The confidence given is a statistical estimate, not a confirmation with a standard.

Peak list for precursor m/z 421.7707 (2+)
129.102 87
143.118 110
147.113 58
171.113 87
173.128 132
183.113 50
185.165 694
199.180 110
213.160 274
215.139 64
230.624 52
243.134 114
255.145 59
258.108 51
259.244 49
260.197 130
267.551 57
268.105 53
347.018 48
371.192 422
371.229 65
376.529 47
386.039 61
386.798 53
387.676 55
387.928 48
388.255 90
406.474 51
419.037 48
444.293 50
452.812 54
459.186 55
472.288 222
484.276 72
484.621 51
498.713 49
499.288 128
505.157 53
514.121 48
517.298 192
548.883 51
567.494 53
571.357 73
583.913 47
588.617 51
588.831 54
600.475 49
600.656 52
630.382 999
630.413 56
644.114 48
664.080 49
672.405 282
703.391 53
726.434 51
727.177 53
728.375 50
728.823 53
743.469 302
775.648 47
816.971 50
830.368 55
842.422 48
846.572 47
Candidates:
* VLLEQLK (very high, 99%)
Modifications: none
Chemical formula: C39H71N9O11
Precursor mass error: -0.5 ppm
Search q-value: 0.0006
Protein: Clathrin heavy chain (CHLRE_02g101400v5, A0A2K3E2B8)
Protein positions: 1095-1101
Stretches of unproven order: none
Peak identities:
129.102: y1-18
147.113: y1
185.165: a2
213.160: b2
215.139: int LE-28
243.134: int LE
258.108: int EQ
260.197: y2
371.192: int LEQ
371.229: y3-17
388.255: y3
484.276: int LLEQ
499.288: y4-18
517.298: y4
630.382: y5
726.434: y6-17
743.469: y6

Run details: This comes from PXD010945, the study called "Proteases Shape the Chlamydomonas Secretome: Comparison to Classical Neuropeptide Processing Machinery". The sample was prepared from Chlamydomonas reinhardtii. The sample: material: soluble secretome of mating gametes; extract: SDS-PAGE gel slice, tryptic digest. Digestion protease: trypsin. Recorded on Orbitrap Fusion.